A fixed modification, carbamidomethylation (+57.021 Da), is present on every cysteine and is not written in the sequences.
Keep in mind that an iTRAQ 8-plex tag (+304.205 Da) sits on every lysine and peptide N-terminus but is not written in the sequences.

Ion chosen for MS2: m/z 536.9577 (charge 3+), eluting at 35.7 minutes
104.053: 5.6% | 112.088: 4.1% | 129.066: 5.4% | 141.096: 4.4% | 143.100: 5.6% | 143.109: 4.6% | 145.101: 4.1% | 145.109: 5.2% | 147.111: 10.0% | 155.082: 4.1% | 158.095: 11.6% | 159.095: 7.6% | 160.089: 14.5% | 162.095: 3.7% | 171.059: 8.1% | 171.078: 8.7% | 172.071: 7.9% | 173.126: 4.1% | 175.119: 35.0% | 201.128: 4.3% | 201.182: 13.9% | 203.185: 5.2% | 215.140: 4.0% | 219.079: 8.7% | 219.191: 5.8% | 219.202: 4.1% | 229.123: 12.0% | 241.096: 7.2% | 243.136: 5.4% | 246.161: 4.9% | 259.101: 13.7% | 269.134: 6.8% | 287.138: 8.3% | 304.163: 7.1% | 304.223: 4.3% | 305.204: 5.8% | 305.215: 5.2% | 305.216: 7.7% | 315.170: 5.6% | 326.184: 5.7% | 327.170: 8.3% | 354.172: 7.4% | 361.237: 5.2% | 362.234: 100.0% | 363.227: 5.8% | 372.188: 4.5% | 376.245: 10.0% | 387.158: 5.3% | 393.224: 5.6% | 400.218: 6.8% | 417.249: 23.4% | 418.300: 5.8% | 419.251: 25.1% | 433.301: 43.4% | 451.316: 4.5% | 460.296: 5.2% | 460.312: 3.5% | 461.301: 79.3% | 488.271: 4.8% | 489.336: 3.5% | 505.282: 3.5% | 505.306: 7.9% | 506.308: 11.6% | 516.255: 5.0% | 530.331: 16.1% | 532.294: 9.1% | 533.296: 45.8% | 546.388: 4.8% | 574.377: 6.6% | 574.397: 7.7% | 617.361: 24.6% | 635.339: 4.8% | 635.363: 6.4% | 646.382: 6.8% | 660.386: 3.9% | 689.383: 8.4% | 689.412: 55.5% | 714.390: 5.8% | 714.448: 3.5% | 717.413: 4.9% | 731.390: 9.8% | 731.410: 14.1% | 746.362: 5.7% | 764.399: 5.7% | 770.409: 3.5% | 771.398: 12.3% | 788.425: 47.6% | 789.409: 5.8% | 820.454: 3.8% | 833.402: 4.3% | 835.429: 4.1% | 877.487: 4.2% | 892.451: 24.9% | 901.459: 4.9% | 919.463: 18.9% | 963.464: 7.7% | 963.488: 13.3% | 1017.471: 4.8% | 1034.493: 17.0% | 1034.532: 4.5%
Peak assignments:
- immonium R-NH3, 112.088
- y1-NH3, 158.095
- y1, 175.119
- y3, 393.224
- b1, 419.251
- a2, 505.306
- y4, 506.308
- b2, 533.296
- b3, 646.382
- b4, 717.413
- y6, 764.399
- y7, 835.429
- y8, 892.451
- y9, 963.488
Sequence: NNLAGAEELFAR
Confidence: 0.99
PTMs: only the fixed ones
Intensity explained: 18%
Bond coverage: 9 of 11
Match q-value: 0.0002
Order not fixed by the main ion series: F10-A11
Likely co-fragmented peptide: GVIDMGNSLIER, 3+, precursor 536.63. Ions: y2 304.163, b2 461.301, y4 530.331, y5 617.361, b4 689.412, y7 788.425, b5 820.454, y8 919.463, y9 1034.493

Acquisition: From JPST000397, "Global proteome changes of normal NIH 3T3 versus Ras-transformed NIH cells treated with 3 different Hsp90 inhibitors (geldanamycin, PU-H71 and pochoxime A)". Species of origin: Mus musculus. The peptides come from proteins digested with trypsin. Spectra were acquired on TripleTOF 5600.